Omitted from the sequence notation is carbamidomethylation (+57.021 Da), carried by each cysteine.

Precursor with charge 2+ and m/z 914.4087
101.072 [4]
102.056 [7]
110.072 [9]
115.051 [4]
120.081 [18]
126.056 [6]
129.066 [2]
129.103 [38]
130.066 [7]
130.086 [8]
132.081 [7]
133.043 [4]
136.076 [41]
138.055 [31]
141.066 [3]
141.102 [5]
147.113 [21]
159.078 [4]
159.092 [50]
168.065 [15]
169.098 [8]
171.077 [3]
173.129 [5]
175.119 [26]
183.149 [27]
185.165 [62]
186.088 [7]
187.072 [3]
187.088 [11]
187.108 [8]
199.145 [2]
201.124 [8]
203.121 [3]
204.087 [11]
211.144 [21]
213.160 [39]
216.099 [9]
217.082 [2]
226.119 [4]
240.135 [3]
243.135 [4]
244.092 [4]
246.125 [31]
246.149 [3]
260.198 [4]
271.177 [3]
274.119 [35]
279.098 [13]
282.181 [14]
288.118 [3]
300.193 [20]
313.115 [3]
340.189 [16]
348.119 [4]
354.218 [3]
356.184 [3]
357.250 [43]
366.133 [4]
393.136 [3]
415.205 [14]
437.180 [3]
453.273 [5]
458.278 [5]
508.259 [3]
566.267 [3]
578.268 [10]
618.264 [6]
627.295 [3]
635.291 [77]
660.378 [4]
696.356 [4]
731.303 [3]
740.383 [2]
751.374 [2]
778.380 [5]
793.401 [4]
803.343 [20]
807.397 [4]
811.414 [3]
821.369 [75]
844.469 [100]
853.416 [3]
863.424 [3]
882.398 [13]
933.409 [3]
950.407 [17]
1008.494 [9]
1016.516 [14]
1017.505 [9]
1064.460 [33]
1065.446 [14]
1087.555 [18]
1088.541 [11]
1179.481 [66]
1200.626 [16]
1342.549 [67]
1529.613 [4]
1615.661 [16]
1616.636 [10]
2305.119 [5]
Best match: IVSWYDNEWGYSH(ox)R
How sure: medium, 75%
Alternative assignments: n/a
Neutral mass: 1826.803 Da
Assigned peaks: 102.06 -> imm E | 110.07 -> imm H | 136.08 -> imm Y | 159.09 -> imm W | 169.10 -> int(VS-H2O) | 175.12 -> y1 | 185.17 -> a2 | 187.11 -> int(VS) | 213.16 -> b2 | 216.10 -> int(NE-CO) | 244.09 -> int(NE) | 246.13 -> int(SW-CO) | 274.12 -> int(SW) | 279.10 -> int(YD) | 282.18 -> b3-H2O | 300.19 -> b3 | 415.21 -> y3 | 437.18 -> int(SWY) | 578.27 -> y4 | 618.26 -> y5-NH3 | 635.29 -> y5 | 821.37 -> y6 | 950.41 -> y7 | 1064.46 -> y8 | 1179.48 -> y9 | 1342.55 -> y10 | 1615.66 -> y12

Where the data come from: The sample is from Trypanosoma brucei. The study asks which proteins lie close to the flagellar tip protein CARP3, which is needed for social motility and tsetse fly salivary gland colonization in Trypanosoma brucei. Recorded for this sample: material: cells; time: bloodstream form. The proteins had been digested by trypsin. Tandem mass spectra were obtained on Q Exactive. These are deconvoluted peaks, so an ion of higher charge, the precursor included, can appear at its 1+ m/z.